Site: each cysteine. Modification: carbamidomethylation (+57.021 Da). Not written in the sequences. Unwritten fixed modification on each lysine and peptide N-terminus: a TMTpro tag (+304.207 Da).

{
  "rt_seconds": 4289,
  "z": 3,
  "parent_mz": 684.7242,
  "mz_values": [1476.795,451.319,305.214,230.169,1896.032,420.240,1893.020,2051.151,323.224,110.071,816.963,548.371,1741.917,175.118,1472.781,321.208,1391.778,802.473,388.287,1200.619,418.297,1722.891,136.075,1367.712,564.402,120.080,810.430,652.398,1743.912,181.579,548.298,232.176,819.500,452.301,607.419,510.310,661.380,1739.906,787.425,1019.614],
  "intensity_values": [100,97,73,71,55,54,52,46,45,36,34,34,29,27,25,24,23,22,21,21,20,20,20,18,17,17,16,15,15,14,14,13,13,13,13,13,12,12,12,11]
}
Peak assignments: y1 +K (451.319); y2 +R (607.419); y4 +PD (819.500); y6 +SL (1019.614); y6(2+) (510.310); y10 (1391.778); y13(2+) +GAL (816.963); b1 +N[Deamidated] (420.240); b3 +GA (548.298); b4 +L (661.380); y4-NH3 (802.473); b6-H2O (787.425); cleaved tag (305.214)
Proposed sequence: N[Deamidated]GALGSVESLPDRK (firm, 99%)
Modifications: deamidation on N1
Chemical formula: C76[13C]14H152N20[15N]4O29
Monoisotopic mass: 2051.1508 Da
Mass error: -0.0 ppm
Matched intensity: 33%
Backbone bonds with an ion: 7 of 13
Protein match: Selenocysteine lyase (Scly, Q9JLI6)
Species: Mus musculus
Measured neutral mass: 2051.151 Da

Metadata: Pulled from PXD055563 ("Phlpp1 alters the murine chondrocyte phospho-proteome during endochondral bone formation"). Source organism: Mus musculus. Conditions of this sample: material: chondrocytes; extract: total protein (unenriched); fraction: 11. The proteins underwent trypsin digestion. The instrument in this experiment was Orbitrap Fusion Lumos.